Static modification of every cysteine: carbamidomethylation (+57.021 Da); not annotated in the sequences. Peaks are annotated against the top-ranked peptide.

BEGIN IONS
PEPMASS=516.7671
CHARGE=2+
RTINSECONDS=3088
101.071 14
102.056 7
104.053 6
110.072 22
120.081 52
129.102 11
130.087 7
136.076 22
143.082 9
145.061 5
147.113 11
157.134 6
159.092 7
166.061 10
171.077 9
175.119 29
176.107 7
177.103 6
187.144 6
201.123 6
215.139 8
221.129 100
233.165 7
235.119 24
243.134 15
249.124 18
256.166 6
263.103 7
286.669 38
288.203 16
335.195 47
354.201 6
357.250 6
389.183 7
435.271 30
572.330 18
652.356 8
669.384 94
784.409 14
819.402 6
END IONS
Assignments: 175.119 y1+ +R | 288.203 y2+ +L | 435.271 y3+ +F | 572.330 y4+ +H | 286.669 y4++ | 669.384 y5+ +P | 335.195 y5++ | 784.409 y6+ +D | 249.124 b2+ +TF | 652.356 y5-NH3+ | 221.129 a2+ | 235.119 int PH | 263.103 int FD | 110.072 imm(H) | 120.081 imm(F)
Leading candidate: TFDPHFLR
Confidence in the match: near certain, 99%
Error: +0.8 ppm; Matched intensity: 71%; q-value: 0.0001; From protein: Myelin-oligodendrocyte glycoprotein (MOG, Q16653); Measured neutral mass: 1031.520 Da; Stretches of unproven order: T1-F2

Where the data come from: Organism: Homo sapiens. Conditions of this sample: material: brain microvessels; extract: tryptic peptides (FASP). The proteins had been digested by trypsin. Instrument used: Q Exactive HF. Fragmentation used: HCD.